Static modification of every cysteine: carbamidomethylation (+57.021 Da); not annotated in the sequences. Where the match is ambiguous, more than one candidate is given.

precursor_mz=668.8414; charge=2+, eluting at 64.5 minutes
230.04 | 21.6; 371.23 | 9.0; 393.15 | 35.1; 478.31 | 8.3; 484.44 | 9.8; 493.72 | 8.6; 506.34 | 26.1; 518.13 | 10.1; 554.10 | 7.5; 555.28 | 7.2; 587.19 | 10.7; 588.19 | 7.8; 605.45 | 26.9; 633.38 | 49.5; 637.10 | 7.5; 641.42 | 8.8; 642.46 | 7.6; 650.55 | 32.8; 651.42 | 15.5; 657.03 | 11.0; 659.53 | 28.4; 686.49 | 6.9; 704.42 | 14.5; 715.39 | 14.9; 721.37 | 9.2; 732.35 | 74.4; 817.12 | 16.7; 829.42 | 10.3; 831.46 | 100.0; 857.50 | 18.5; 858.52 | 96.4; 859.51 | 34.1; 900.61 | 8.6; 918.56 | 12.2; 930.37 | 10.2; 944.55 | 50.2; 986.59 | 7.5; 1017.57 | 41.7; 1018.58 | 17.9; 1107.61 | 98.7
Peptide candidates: {"TQYIVVDDEVR": 0.99}
Mods: none
Formula: C58H93N15O21
Monoisotopic mass: 1335.6670 Da
Mass error: +0.9 ppm
Intensity explained: 53%
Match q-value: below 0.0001
Taxon: Staphylococcus aureus
Order taken from the database: T1-Q2, D7-R11
Annotated peaks:
230.04 | 21.6 <b2>; 371.23 | 9.0 <?>; 393.15 | 35.1 <b3>; 478.31 | 8.3 <a4>; 484.44 | 9.8 <?>; 493.72 | 8.6 <?>; 506.34 | 26.1 <b4>; 518.13 | 10.1 <?>; 554.10 | 7.5 <?>; 555.28 | 7.2 <?>; 587.19 | 10.7 <?>; 588.19 | 7.8 <?>; 605.45 | 26.9 <b5>; 633.38 | 49.5 <y5>; 637.10 | 7.5 <?>; 641.42 | 8.8 <?>; 642.46 | 7.6 <?>; 650.55 | 32.8 <?>; 651.42 | 15.5 <?>; 657.03 | 11.0 <?>; 659.53 | 28.4 <?>; 686.49 | 6.9 <b6-H2O>; 704.42 | 14.5 <b6>; 715.39 | 14.9 <y6-NH3>; 721.37 | 9.2 <?>; 732.35 | 74.4 <y6>; 817.12 | 16.7 <?>; 829.42 | 10.3 <?>; 831.46 | 100.0 <y7>; 857.50 | 18.5 <?>; 858.52 | 96.4 <?>; 859.51 | 34.1 <?>; 900.61 | 8.6 <?>; 918.56 | 12.2 <?>; 930.37 | 10.2 <?>; 944.55 | 50.2 <y8>; 986.59 | 7.5 <?>; 1017.57 | 41.7 <?>; 1018.58 | 17.9 <?>; 1107.61 | 98.7 <y9>

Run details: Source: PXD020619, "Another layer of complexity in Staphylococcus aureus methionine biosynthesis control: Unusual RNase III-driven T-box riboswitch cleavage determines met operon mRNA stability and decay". The biological material was derived from Staphylococcus aureus subsp. aureus str. Newman. Recorded for this sample: strain: Newman; material: cells; medium: chemically defined medium without methionine; treatment: methionine addition after methionine deprivation; dose: 10 mM methionine; time: 240 min after methionine addition; method: Orbitrap Elite, label-free. Digestion of the proteins employed trypsin. Fragmentation by CID. The fragment scans are low resolution (about ±0.5 m/z).